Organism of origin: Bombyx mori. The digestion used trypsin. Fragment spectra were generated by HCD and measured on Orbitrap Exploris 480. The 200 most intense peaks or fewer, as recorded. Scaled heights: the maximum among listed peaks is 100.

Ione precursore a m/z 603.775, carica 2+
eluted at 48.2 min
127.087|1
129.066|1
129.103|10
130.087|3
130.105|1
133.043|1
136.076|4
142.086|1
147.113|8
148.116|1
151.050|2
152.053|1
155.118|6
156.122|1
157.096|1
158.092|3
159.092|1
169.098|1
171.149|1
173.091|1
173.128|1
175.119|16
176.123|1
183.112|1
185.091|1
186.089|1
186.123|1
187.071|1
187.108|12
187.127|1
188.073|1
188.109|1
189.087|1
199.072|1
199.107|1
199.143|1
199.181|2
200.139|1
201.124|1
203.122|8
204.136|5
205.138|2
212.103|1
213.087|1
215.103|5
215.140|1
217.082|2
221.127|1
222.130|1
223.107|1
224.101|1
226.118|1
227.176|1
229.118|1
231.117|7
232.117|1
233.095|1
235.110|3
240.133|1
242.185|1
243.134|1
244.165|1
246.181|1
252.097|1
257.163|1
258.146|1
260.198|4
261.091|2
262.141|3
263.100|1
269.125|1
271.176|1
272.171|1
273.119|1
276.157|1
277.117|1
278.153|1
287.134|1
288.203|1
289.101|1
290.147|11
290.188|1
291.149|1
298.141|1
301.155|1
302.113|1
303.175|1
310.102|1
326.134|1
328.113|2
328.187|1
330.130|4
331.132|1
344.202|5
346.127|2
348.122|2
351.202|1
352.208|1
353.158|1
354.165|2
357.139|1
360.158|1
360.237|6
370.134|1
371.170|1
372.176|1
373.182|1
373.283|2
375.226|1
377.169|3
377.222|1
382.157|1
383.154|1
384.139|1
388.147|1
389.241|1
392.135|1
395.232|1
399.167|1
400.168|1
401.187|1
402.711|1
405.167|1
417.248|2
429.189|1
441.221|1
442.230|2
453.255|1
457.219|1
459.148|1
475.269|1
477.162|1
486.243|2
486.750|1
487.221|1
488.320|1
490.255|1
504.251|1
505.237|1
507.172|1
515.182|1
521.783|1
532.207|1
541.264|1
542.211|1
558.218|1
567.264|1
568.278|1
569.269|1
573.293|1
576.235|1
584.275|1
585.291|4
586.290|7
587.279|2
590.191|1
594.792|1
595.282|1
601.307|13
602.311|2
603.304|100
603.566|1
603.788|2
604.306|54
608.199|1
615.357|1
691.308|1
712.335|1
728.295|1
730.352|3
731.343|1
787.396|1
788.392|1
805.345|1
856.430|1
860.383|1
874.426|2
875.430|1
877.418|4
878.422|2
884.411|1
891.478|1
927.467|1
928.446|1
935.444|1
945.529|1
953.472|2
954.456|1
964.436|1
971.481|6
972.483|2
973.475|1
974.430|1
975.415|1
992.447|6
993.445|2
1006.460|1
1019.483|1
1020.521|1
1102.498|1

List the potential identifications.
* DVDFEPNSQR, 99%

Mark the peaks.
175.119: y1 | 303.175: y2 | 504.251: y4 | 601.307: y5 | 301.155: y5^2 | 730.352: y6 | 877.418: y7 | 992.447: y8 | 215.103: b2 | 330.130: b3 | 158.092: y1-NH3 | 486.243: y4-H2O | 584.275: y5-NH3 | 712.335: y6-H2O | 974.430: y8-H2O | 975.415: y8-NH3 | 187.108: a2 | 176.123: y1 13C | 331.132: b3 13C | 602.311: y5 13C | 878.422: y7 13C | 993.445: y8 13C

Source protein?
Uncharacterized protein (101738880, A0A8R2R959), residues 20 to 29.